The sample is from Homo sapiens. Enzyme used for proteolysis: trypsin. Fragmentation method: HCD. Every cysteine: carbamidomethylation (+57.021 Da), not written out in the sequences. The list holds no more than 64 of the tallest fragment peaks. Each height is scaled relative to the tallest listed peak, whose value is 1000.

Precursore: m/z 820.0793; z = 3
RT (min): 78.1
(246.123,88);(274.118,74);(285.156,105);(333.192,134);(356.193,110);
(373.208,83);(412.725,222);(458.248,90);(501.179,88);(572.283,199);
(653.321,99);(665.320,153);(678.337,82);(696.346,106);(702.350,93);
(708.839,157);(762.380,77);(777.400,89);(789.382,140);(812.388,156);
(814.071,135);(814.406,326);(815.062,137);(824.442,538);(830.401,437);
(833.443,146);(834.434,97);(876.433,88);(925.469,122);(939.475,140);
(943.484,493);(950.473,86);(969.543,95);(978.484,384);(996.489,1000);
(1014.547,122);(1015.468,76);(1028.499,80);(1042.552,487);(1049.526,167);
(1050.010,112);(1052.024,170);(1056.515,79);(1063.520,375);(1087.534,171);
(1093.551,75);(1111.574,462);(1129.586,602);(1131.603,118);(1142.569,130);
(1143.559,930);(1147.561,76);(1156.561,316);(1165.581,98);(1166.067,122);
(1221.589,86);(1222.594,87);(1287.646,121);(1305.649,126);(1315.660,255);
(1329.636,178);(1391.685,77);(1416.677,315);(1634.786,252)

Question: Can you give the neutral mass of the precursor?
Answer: 2457.216 Da. Working: subtract the proton mass 1.00728 from the m/z, then multiply by 3.

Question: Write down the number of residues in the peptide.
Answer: A total of 21 residues.

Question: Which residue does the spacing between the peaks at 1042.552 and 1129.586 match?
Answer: The interval measures 87.034 and matches serine (S), residue mass 87.032.

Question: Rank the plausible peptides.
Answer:
  ESGLARTDIVSWFGDTRYAWK	99%

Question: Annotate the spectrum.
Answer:
  333.19 y2
  824.44 y6
  412.73 y6^2
  939.48 y7
  996.49 y8
  1143.56 y9
  572.28 y9^2
  1329.64 y10
  665.32 y10^2
  1416.68 y11
  708.84 y11^2
  830.40 b8
  943.48 b9
  1042.55 b10
  1129.59 b11
  1315.66 b12
  1634.79 b15
  1063.52 b19^2
  1156.56 b20^2
  978.48 y8-H2O
  812.39 b8-H2O
  925.47 b9-H2O
  1111.57 b11-H2O
  1147.56 b20-H2O^2
  814.07 precursor-H2O^3
  814.41 precursor-NH3^3
  246.12 SW-CO internal
  274.12 SW internal

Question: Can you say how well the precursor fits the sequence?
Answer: Error +3.4 ppm vs. calculated m/z 820.0765.